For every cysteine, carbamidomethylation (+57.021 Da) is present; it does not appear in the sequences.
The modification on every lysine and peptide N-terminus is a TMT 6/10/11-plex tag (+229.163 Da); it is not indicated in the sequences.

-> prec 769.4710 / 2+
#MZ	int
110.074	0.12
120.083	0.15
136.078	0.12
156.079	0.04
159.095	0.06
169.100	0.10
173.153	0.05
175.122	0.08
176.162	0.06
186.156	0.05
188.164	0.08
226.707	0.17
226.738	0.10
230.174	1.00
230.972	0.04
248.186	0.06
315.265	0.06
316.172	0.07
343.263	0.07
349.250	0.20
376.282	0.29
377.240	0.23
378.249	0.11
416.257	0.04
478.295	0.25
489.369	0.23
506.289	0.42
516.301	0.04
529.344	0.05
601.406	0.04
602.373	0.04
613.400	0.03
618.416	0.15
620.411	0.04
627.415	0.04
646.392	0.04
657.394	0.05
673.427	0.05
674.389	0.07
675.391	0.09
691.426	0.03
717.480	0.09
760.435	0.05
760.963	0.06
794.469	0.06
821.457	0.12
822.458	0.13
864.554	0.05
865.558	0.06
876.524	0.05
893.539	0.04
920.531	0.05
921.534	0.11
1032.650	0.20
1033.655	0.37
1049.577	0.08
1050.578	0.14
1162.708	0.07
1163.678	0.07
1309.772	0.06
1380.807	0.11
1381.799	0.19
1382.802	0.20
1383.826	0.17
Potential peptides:
  FEPAFVELK	almost certain
Chemical formula: C69[13C]8H118N12[15N]2O18 | Monoisotopic mass: 1536.8958 Da | Backbone bonds with an ion: 7 of 8 | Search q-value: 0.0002 | Measured neutral mass: 1536.927 Da
Peak annotations: 230.174 [intact tag], 506.289 [b2+], 376.282 [y1+], 478.295 [a2+], 377.240 [b1+], 489.369 [y2+], 1032.650 [y7+], 349.250 [a1+], 120.083 [immonium F], 618.416 [y3+], 821.457 [b5+], 378.249 [b1+ M+1], 717.480 [y4+], 1049.577 [b7+], 674.389 [b4+], 316.172 [int(PAF)], 760.963 [prec-NH3++], 920.531 [b6+], 864.554 [y5+], 646.392 [a4+]

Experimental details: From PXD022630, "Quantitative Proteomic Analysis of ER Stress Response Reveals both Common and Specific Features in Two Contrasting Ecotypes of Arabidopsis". The sample was taken from Arabidopsis thaliana. The sample: material: whole seedlings. The peptides come from proteins digested with trypsin. The instrument was Q Exactive, and the fragmentation method was HCD.